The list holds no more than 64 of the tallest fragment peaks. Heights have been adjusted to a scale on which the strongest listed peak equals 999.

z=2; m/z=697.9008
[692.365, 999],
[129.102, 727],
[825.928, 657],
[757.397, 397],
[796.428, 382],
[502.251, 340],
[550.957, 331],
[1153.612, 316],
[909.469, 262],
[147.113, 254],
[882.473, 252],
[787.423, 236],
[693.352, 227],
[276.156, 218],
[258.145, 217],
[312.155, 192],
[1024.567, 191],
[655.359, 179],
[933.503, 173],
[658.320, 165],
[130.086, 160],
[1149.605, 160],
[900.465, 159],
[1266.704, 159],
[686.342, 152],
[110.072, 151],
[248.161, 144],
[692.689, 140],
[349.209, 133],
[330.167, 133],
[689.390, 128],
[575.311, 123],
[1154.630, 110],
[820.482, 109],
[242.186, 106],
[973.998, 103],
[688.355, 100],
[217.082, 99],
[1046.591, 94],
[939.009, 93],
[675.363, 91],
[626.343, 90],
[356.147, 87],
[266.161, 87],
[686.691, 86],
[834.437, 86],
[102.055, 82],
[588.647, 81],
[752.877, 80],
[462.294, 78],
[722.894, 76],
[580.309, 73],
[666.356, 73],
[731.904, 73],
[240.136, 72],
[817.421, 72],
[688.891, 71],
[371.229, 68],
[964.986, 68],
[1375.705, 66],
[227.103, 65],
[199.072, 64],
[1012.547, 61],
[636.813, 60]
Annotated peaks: y1+ +K (147.113) | y2+ +T (248.161) | y3+ +T (349.209) | y4+ +I (462.294) | y8+ (820.482) | y10+ +GF (1024.567) | y11+ +E (1153.612) | y12+ +L (1266.704) | b2+ +KL (242.186) | b3+ +E (371.229) | b8+ (834.437) | b9+ +V (933.503) | b10+ +I (1046.591) | y1-H2O+ (129.102) | y1-NH3+ (130.086) | p-H2O++ (688.891) | p-NH3++ (689.390) | imm. E (102.055)
Sequence: KLEGFSTAVITTK
Confidence: 99%
Modified residues: none | Formula: C63H107N15O20 | Theoretical neutral mass: 1393.7817 Da | Matched intensity: 28% | Bond coverage: 9 of 12 | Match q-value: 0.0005 | Residues whose order the peaks leave open: G4-F5, S6-A8

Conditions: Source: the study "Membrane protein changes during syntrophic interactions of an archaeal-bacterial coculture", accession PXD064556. Organisms in this study: Nitratidesulfovibrio vulgaris str. Hildenborough and Methanococcus maripaludis S2. Sample conditions: treatment: monoculture; material: whole cells; medium: CCMA medium, anaerobic, 37 °C; time: stationary phase. Digestion protease: trypsin. Spectra were recorded on Orbitrap Exploris 480 using HCD fragmentation.